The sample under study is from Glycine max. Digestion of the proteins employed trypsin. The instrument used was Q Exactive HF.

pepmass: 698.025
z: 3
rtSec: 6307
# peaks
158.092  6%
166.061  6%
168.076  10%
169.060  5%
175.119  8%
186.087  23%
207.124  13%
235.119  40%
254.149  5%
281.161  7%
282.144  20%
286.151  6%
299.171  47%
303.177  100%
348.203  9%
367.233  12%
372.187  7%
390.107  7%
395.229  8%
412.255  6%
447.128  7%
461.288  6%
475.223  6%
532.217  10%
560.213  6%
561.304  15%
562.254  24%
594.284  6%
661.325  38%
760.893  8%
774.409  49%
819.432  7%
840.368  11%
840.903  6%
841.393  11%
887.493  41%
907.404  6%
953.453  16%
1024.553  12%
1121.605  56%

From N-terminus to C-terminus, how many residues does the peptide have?
Length: 20 residues.

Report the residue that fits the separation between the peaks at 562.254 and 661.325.
The interval measures 99.071 and matches valine (V), residue mass 99.068.

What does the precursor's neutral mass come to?
It is 2091.053 Da, since (m/z − 1.00728) × 3 gives that value.

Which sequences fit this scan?
1. QGLLC(+57.02)GGDGLPHLIVSGDQR [99%]

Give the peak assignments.
m/z 303.177: y2+
m/z 1121.605: y10+
m/z 774.409: y7+
m/z 299.171: b3+
m/z 887.493: y8+
m/z 235.119: int(PH)
m/z 661.325: y6+
m/z 562.254: y5+
m/z 186.087: b2+
m/z 282.144: b3-NH3+
m/z 953.453: b10-H2O+
m/z 561.304: y10++
m/z 207.124: int(PH-CO)
m/z 1024.553: y9+
m/z 840.368: b9-H2O+
m/z 168.076: b2-H2O+
m/z 348.203: int(LPH)
m/z 395.229: b4-NH3+
m/z 175.119: y1+
m/z 760.893: y15++
m/z 281.161: b3-H2O+
m/z 390.107: int(C(+57.02)GGD)
m/z 840.903: y16++
m/z 594.284: b12-H2O++
m/z 461.288: int(LPHL)
m/z 475.223: y4+
m/z 412.255: b4+
m/z 286.151: y2-NH3+
m/z 158.092: a2+
m/z 169.060: b2-NH3+

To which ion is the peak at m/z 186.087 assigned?
It is b2+ at m/z 186.087: the first 2 residues (QG), charge 1+.